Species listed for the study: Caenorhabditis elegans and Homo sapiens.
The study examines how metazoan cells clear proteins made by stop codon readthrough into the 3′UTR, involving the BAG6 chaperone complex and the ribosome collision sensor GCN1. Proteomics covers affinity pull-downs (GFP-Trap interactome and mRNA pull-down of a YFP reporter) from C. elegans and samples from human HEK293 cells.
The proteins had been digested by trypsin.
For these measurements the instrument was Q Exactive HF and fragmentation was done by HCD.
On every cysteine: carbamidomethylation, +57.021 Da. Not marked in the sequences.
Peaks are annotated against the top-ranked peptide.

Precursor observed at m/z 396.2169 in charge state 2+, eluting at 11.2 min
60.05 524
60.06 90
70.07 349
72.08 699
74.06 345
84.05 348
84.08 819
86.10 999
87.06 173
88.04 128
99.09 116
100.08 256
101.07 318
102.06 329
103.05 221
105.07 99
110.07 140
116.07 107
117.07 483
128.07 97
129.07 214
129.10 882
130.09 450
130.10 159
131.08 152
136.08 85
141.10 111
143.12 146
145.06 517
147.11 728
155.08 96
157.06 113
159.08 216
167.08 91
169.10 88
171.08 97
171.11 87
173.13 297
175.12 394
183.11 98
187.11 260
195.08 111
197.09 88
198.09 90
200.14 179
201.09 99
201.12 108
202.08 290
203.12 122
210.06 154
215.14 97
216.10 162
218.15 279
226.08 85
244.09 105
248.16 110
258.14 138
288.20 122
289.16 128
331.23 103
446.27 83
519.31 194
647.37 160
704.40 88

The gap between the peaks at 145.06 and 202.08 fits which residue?
The gap equals 57.02 and corresponds to glycine (G), which has a residue mass of 57.02.

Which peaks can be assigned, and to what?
{"147.11": "y1 +K", "218.15": "y2 +A", "331.23": "y3 +L", "519.31": "y5 +ST", "647.37": "y7 +GA", "704.40": "y8 +G", "145.06": "b2 +SG", "202.08": "b3 +G", "129.10": "y1-H2O", "130.09": "y1-NH3", "200.14": "y2-H2O", "201.12": "y2-NH3", "60.05": "a1", "117.07": "a2", "198.09": "internal-GAS-H2O", "216.10": "internal-GAS", "74.06": "immonium T", "84.08": "immonium K-NH3", "86.10": "immonium L/I"}

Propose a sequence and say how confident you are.
SGGASTLAK
Assignment confidence: 99%
Could also be: none found

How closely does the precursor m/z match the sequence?
Since the calculated m/z is 396.2165, the error works out to +1.0 ppm.

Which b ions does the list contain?
b2 and b3.

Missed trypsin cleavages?
It has none.

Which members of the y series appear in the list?
y1, y2, y3, y5, y7 and y8.